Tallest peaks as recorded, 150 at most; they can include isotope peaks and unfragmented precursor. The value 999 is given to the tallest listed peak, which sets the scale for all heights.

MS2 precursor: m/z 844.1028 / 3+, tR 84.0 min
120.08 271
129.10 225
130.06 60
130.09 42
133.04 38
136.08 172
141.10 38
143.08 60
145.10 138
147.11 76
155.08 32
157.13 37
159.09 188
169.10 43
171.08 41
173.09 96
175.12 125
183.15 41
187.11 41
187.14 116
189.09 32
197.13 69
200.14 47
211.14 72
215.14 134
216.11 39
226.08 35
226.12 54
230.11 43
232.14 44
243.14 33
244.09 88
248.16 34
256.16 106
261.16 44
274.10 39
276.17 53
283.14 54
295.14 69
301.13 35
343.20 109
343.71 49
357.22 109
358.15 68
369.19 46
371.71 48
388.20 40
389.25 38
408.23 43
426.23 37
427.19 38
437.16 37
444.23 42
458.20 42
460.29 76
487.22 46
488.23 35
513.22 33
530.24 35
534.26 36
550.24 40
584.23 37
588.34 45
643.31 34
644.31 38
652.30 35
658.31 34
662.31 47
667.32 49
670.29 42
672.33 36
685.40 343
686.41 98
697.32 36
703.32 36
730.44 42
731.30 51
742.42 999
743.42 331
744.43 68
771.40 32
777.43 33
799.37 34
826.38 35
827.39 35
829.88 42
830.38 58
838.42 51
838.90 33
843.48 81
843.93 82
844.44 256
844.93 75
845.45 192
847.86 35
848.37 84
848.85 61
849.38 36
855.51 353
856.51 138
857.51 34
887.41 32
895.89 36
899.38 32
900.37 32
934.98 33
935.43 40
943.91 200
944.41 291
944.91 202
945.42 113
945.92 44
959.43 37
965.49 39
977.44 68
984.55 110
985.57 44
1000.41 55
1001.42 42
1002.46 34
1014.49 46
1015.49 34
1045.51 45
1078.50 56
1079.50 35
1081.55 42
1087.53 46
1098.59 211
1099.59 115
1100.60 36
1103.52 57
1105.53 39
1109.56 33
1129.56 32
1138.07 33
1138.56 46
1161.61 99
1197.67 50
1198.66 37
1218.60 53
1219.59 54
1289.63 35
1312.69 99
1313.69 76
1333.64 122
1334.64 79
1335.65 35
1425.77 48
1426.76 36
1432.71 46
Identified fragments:
ion	m/z
y1 +R	175.12
y2 +T	276.17
y3 +L	389.25
y4 +A	460.29
y5 +Q	588.34
y6 +P	685.40
y6 2+	343.20
y7 +G	742.42
y7 2+	371.71
y8 +I	855.51
y9 +E	984.55
y10 +N	1098.59
y11 +V	1197.67
y12 +D	1312.69
y13 +I	1425.77
y14 2+ +K	777.43
y19 2+	1138.07
b2 +AA	143.08
b3 +I	256.16
b4 +T	357.22
b6 +SW[Dioxidation]	662.31
b8 +WE	977.44
b9 +K	1105.53
b11 +ID	1333.64
b11 2+	667.32
b12 +V	1432.71
y19-NH3 2+	1129.56
b5-H2O	426.23
b6-H2O	644.31
b7-H2O	830.38
b8-H2O	959.43
b11-H2O 2+	658.31
int. GP	155.08
int. TS-H2O	171.08
int. IT-CO	187.14
int. TS	189.09
int. IT-H2O	197.13
int. IT	215.14
int. NE-H2O	226.08
int. PQ	226.12
int. EI	243.14
int. NE	244.09
imm. W	159.09
y6 2+ M+1	343.71
y6 M+1	686.41
y7 M+1	743.42
y7 M+2	744.43
y8 M+1	856.51
y10 M+1	1099.59
y10 M+2	1100.60
y12 M+1	1313.69
b11 M+1	1334.64
Likeliest peptide: AAITSW[Dioxidation]WEKIDVNEIGPQALTR
Confidence in the match: 0.85
Formula: C113H176N30O36; Error: +0.1 ppm; Explained intensity: 48%; Cleavages seen: 18 of 21; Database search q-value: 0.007; Measured neutral mass: 2529.287 Da; Residues whose order the peaks leave open: S5-W6, W7-E8

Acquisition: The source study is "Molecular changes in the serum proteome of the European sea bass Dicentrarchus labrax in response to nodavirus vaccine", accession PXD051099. This sample is of Dicentrarchus labrax origin. Recorded for this sample: material: blood serum. Protein digestion was performed with trypsin. Note that the instrument was Orbitrap Exploris 480.